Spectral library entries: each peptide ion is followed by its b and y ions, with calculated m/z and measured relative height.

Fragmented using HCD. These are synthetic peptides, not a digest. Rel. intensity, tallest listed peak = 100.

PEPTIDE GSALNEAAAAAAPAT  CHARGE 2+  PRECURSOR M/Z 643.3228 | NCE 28
120.07 4 y1+
191.10 3 y2+
216.10 4 b3+
288.16 100 y3+
329.18 3 b4+
359.19 14 y4+
430.23 2 y5+
501.27 3 y6+
643.30 25 b7+
714.34 4 b8+
785.38 5 b9+
856.42 7 b10+
927.45 9 b11+
998.49 9 b12+

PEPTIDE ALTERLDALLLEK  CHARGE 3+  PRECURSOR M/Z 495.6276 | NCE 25
185.13 8 b2+
276.16 1 y2+
389.24 2 y3+
502.32 3 y4+
535.83 1 y9++
600.35 6 y10++
650.88 100 y11++
686.44 1 y6+
707.42 7 y12++
799.43 1 b7+

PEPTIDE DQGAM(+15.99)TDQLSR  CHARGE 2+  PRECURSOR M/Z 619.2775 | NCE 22
175.12 7 y1+
244.09 63 b2+
262.15 22 y2+
301.11 22 b3+
372.15 19 b4+
375.24 11 y3+
497.73 15 y9++
503.29 7 y4+
519.19 11 b5+
561.76 11 y10++
618.32 15 y5+
620.23 7 b6+
719.37 30 y6+
866.40 41 y7+
937.44 15 y8+
976.40 11 b9+
994.46 100 y9+

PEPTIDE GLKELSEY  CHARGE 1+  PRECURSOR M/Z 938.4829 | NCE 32
171.11 7 b2+
182.08 3 y1+
299.21 23 b3+
311.12 4 y2+
398.16 4 y3+
428.25 100 b4+
541.33 59 b5+
628.37 22 b6+
757.41 20 b7+
768.38 21 y6+